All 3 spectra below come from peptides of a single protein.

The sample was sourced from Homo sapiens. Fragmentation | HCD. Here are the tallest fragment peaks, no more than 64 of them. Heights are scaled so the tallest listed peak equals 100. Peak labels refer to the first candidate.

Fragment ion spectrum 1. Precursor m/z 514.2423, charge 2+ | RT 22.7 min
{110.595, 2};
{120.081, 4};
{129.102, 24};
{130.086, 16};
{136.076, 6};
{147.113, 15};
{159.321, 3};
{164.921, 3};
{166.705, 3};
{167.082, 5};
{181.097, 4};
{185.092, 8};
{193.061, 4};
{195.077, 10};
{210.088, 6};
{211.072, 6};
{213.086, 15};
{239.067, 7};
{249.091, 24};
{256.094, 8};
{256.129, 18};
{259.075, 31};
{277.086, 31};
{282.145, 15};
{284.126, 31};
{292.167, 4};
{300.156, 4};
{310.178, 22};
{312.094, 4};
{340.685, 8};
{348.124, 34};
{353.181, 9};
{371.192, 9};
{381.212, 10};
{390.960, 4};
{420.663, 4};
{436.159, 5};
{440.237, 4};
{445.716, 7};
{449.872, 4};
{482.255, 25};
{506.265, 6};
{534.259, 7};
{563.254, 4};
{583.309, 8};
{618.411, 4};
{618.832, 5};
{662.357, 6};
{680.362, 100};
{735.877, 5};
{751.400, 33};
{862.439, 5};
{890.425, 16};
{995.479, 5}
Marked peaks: 147.113 y1, 310.178 y2, 381.212 y3, 583.309 y5, 680.362 y6, 340.685 y6²⁺, 751.400 y7, 277.086 b2, 348.124 b3, 129.102 y1-H2O, 130.086 y1-NH3, 292.167 y2-H2O, 662.357 y6-H2O, 862.439 y8-H2O, 213.086 b2-CH4SO, 259.075 b2-H2O, 284.126 b3-CH4SO, 249.091 a2, 282.145 PTT-H2O internal, 300.156 PTT internal, 371.192 APTT internal, 534.259 PTTAY internal, 136.076 immonium Y
Assignment: M[+15.9949]EAPTTAYK, probability 0.99

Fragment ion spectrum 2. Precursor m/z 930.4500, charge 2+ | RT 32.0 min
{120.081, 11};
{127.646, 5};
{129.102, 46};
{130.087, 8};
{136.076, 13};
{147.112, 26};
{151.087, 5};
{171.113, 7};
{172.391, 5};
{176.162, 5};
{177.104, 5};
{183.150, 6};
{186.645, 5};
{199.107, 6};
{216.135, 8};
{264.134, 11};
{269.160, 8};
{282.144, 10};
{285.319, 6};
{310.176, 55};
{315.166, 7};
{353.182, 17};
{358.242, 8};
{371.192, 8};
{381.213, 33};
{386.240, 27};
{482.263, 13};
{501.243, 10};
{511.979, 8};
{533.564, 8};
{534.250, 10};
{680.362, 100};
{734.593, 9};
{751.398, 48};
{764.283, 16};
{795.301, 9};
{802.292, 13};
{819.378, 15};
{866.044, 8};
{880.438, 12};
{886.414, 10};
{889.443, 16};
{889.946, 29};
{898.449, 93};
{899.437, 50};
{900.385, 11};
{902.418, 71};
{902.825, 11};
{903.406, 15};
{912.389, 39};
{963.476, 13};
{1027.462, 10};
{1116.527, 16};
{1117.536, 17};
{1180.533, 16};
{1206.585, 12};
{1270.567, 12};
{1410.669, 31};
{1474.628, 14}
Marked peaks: 147.112 y1, 310.176 y2, 381.213 y3, 482.263 y4, 680.362 y6, 751.398 y7, 880.438 y8, 1027.462 y9, 1270.567 y11, 216.135 b2, 386.240 b4, 1180.533 b11, 129.102 y1-H2O, 130.087 y1-NH3, 963.476 y9-CH4SO, 199.107 b2-NH3, 269.160 b3-H2O, 1116.527 b11-CH4SO, 358.242 a4, 898.449 prec-CH4SO²⁺, 315.166 SAVG internal, 371.192 APTT internal, 120.081 immonium F, 136.076 immonium Y, 1117.536 b11-CH4SO iso1
Assignment: KSAVGFNEM[+15.9949]EAPTTAYK, probability 0.99

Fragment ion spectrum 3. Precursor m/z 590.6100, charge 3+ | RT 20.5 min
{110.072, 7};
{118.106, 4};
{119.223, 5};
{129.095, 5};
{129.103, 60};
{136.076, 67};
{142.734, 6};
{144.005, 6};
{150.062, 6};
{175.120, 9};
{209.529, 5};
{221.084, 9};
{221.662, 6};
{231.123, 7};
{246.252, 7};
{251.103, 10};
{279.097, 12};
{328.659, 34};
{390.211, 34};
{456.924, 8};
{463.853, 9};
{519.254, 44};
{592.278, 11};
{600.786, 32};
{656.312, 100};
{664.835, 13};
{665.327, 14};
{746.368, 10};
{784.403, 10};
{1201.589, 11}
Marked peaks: 175.120 y1, 390.211 y3, 519.254 y4, 656.312 y5, 328.659 y5²⁺, 784.403 y6, 600.786 y10²⁺, 664.835 y11²⁺, 746.368 y12²⁺, 279.097 b2, 592.278 y10-NH3²⁺, 251.103 a2, 110.072 immonium H, 136.076 immonium Y
Assignment: YDYKGETEKHESQR, probability 0.99

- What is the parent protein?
  Hematopoietic lineage cell-specific protein (HCLS1, P14317).

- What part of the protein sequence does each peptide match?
  YDYKGETEKHESQR (175-188), KSAVGFNEMEAPTTAYK (207-223), MEAPTTAYK (215-223).

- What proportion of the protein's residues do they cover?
  Sequence coverage: 31/486 residues, 6%.